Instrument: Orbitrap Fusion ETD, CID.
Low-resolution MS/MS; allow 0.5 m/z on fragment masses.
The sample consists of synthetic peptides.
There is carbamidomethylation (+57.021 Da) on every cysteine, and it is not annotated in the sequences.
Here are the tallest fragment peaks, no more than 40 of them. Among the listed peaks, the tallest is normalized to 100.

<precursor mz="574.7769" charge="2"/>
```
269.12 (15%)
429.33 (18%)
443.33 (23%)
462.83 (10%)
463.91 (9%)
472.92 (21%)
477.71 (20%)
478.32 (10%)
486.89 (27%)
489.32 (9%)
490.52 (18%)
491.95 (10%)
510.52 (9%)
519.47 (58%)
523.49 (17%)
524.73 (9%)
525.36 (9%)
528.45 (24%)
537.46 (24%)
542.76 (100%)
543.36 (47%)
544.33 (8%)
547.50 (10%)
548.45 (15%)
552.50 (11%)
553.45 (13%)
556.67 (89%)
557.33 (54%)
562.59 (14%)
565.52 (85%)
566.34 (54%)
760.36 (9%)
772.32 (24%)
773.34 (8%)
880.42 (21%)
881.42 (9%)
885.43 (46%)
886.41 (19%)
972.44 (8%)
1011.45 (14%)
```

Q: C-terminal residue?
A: Glycine, G.

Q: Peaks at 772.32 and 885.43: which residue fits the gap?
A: Gap: 113.11 | Match: leucine or isoleucine (L/I) | Residue mass: 113.08

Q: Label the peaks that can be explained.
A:
| m/z | ion |
|---|---|
| 880.42 | y8 |
| 1011.45 | y9 |
| 269.12 | b2 |
| 772.32 | b6 |
| 885.43 | b7 |
| 443.33 | b7 2+ |
| 972.44 | b8 |
| 486.89 | b8 2+ |
| 565.52 | precursor-H2O 2+ |
| 773.34 | b6 iso1 |
| 881.42 | y8 iso1 |
| 886.41 | b7 iso1 |

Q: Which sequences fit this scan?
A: HMM(+15.99)KEVLSTG (confidence 99%)